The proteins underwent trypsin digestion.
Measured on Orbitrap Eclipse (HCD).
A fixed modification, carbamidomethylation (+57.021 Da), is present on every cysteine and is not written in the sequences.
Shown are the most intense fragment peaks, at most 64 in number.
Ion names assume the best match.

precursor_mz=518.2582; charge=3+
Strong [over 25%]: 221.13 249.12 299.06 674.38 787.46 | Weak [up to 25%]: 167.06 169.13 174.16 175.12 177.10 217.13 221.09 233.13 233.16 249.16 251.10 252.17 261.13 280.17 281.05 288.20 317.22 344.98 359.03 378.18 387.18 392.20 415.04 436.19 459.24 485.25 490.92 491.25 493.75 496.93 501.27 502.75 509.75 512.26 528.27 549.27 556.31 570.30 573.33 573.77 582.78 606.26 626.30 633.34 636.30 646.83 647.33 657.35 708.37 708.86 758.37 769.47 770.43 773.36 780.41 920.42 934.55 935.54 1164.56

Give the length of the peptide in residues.
Its length is 12 residues.

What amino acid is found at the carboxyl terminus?
It is lysine (K).

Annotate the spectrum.
436.19	y3 +CEK
549.27	y4 +L
636.30	y5 +S
773.36	y6 +H
387.18	y6++
920.42	y7 +F
1164.56	y9 +PF
582.78	y9++
646.83	y10++ +K
261.13	b2 +M(ox)I
633.34	b5 +KPF
780.41	b6 +F
459.24	b7++ +H
502.75	b8++ +S
378.18	y6-H2O++
573.77	y9-H2O++
493.75	b8-H2O++
233.13	a2
496.93	p-CH4SO+++
512.26	p-H2O+++
392.20	internal PFF
485.25	internal FHSL
647.33	y10++ 13C

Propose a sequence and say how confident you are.
#1 M(ox)IKPFFHSLCEK (0.99)
Probable second peptide in the scan: TFITQQGIK, charge 2, m/z 518.29; its peaks: b2 249.12, y3 317.22, y5 573.33, y6 674.38, y7 787.46